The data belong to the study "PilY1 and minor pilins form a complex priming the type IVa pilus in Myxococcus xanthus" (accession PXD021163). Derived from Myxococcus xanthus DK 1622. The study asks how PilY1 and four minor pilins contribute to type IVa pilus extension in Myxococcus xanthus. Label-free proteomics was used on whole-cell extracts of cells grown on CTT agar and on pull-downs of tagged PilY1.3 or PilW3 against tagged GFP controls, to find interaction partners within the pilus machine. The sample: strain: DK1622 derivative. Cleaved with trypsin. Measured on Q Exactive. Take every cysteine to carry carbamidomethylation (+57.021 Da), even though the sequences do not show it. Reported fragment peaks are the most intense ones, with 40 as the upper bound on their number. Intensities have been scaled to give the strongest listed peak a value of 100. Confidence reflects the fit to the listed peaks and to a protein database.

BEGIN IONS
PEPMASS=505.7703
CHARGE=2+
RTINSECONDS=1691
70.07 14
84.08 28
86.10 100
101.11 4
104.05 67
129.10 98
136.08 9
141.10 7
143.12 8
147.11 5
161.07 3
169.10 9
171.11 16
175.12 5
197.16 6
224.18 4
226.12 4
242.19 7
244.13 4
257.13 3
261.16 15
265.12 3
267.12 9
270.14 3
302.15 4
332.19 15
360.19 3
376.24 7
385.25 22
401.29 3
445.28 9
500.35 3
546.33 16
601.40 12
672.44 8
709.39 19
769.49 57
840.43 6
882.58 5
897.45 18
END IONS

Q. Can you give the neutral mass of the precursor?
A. Using (m/z − 1.00728) × 2, the mass is 1009.526 Da.

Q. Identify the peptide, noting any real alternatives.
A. LGMYTLANK
Confidence: 0.95
Runners-up: none in contention

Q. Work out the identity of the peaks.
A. 84.08 K-NH3 immonium, 86.10 L/I immonium, 101.11 K immonium, 104.05 M immonium, 129.10 y1-H2O, 136.08 Y immonium, 143.12 a2, 147.11 y1, 171.11 b2, 244.13 y2-NH3, 261.16 y2, 265.12 YT internal, 302.15 b3, 332.19 y3, 445.28 y4, 546.33 y5, 709.39 y6, 840.43 y7, 897.45 y8